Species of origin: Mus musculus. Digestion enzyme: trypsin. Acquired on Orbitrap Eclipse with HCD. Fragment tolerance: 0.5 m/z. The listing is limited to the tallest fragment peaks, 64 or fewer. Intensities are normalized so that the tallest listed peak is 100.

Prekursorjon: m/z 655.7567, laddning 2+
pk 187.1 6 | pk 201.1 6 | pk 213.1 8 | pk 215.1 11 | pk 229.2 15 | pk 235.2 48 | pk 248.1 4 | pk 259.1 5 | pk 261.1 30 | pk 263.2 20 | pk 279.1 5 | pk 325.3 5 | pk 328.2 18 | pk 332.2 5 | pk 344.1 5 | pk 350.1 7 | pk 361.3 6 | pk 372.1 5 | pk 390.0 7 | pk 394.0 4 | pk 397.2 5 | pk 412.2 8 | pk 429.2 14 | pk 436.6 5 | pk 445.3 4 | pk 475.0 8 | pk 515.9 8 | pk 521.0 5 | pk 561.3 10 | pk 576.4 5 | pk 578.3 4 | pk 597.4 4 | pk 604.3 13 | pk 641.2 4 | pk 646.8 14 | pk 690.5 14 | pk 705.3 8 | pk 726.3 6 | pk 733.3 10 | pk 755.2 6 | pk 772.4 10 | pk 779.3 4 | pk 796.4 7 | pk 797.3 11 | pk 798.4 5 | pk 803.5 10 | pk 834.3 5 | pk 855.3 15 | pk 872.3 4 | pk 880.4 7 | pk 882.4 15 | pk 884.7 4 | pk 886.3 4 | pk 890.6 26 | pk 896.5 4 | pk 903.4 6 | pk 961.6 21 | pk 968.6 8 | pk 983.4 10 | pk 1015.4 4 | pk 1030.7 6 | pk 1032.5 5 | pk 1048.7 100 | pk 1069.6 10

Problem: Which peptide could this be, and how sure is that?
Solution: NNVTPDMMEEM (99%)

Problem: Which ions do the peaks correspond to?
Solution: 201.1 (a2+), 229.2 (b2+), 261.1 (y2-H2O+), 279.1 (y2+), 328.2 (b3+), 412.2 (b4-NH3+), 429.2 (b4+), 641.2 (b6+), 646.8 (precursor-H2O++), 772.4 (b7+), 882.4 (y7+), 886.3 (b8-NH3+), 903.4 (b8+), 983.4 (y8+), 1015.4 (b9-NH3+), 1032.5 (b9+)

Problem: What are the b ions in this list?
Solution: b2, b3, b4, b6, b7, b8 and b9.